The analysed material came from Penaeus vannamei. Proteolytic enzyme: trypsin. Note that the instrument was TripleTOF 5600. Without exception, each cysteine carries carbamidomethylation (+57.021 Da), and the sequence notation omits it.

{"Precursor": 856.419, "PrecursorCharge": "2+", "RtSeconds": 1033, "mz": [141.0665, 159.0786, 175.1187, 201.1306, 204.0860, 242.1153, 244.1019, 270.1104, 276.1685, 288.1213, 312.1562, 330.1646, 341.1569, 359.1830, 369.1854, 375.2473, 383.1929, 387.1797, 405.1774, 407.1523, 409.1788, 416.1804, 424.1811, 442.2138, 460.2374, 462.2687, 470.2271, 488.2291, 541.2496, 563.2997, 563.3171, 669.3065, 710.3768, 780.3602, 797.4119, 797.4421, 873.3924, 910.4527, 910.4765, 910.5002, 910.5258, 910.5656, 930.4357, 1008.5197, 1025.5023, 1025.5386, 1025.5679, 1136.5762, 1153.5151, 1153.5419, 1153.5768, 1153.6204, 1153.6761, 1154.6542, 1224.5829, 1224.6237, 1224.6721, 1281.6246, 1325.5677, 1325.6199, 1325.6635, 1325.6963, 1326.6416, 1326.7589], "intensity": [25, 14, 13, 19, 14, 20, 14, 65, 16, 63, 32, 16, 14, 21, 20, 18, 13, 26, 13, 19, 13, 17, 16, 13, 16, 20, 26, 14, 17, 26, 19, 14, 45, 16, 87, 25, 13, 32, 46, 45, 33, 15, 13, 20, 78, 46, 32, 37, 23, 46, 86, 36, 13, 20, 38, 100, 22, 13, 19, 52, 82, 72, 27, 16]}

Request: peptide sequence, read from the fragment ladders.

The precursor's neutral mass is 1710.823 Da, given m/z 856.419 and charge 2+.

y series, C-terminal residue first, counted from water plus a proton (19.018):
y1 175.1187: +156.1009 = R
y2 276.1685: +101.0498 = T
y4 462.2687: +186.1002 = a gap (could be S + V, in either order)
y5 563.3171: +101.0484 = T
y6 710.3768: +147.0597 = F
y7 797.4119: +87.0351 = S
y8 910.5002: +113.0883 = L/I
y9 1025.5386: +115.0384 = D
y11 1224.6237: +199.0851 = a gap (could be A + Q, in either order)
y12 1325.6635: +101.0398 = T
Difference between MH+ and the last y ion: 386.17 = a gap, not read here

Beginning at a proton (1.007), read the b ions from the N-terminus:
b2 159.0786: +158.0713 = a gap (could be A + S, or G + T, in either order)
b3 288.1213: +129.0427 = E
b4 387.1797: +99.0584 = V
b5 488.2291: +101.0494 = T

These steps get as far as [gap 158.0713]EVT[gap 199.0851]DLSFT[gap 186.1002]TR, leaving the gaps open. Leu and Ile weigh the same, so both are written L.

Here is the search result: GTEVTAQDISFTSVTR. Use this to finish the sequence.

158.0713: GT, 158.069 by calculation
199.0851: AQ, 199.096 by calculation
186.1002: SV, 186.100 by calculation
The whole peptide comes to 1710.842 Da, against 1710.823 measured.

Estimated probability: 90%
Assignments:
175.1187 → y1 +R
276.1685 → y2 +T
462.2687 → y4 +SV
563.3171 → y5 +T
710.3768 → y6 +F
797.4119 → y7 +S
910.5002 → y8 +I
1025.5386 → y9 +D
1153.5768 → y10 +Q
1224.6237 → y11 +A
1325.6635 → y12 +T
159.0786 → b2 +GT
288.1213 → b3 +E
387.1797 → b4 +V
488.2291 → b5 +T
1008.5197 → y9-NH3
1136.5762 → y10-NH3
141.0665 → b2-H2O
270.1104 → b3-H2O
470.2271 → b5-H2O
460.2374 → a5
312.1562 → int(TEV-H2O)
330.1646 → int(TEV)
416.1804 → int(TAQD)